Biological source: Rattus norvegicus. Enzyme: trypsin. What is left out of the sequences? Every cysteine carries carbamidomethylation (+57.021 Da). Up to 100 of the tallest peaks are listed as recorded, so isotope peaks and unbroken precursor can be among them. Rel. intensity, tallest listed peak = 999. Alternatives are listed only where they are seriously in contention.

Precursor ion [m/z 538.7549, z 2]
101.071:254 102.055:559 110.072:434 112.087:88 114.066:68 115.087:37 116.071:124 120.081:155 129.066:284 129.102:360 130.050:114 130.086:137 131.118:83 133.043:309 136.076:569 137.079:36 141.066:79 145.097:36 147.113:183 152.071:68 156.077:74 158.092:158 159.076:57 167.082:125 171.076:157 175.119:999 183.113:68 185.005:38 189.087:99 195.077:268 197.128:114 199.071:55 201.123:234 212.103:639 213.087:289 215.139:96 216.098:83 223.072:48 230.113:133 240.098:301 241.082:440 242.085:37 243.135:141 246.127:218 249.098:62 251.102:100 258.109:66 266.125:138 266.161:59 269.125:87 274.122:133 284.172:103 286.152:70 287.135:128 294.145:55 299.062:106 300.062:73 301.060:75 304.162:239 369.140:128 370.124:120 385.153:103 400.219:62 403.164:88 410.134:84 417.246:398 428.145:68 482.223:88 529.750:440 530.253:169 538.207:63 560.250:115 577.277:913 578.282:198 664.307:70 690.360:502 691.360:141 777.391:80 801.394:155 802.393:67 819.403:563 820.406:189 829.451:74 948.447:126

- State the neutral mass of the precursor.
  Evaluating 2 × (m/z − 1.00728) gives 1075.495 Da.

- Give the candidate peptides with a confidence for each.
  QEELCLER - 99%

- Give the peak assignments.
  175.119 (y1), 304.162 (y2), 417.246 (y3), 577.277 (y4), 690.360 (y5), 819.403 (y6), 948.447 (y7), 258.109 (b2), 158.092 (y1-NH3), 286.152 (y2-H2O), 287.135 (y2-NH3), 400.219 (y3-NH3), 560.250 (y4-NH3), 801.394 (y6-H2O), 240.098 (b2-H2O), 241.082 (b2-NH3), 369.140 (b3-H2O), 370.124 (b3-NH3), 482.223 (b4-H2O), 101.071 (a1), 230.113 (a2), 529.750 (precursor-H2O^2), 215.139 (internal-EL-CO), 243.135 (internal-EL), 246.127 (internal-LC-CO), 274.122 (internal-LC), 385.153 (internal-ELC-H2O), 403.164 (internal-ELC), 102.055 (imm E), 112.087 (imm R-NH3), 133.043 (imm C(cam)), 242.085 (b2-NH3 isotope), 530.253 (precursor-H2O^2 isotope), 578.282 (y4 isotope), 691.360 (y5 isotope), 802.393 (y6-H2O isotope), 820.406 (y6 isotope)

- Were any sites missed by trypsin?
  Count: 0.

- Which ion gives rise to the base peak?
  Peak at m/z 175.119, assigned y1: the last residue (R), charge 1+.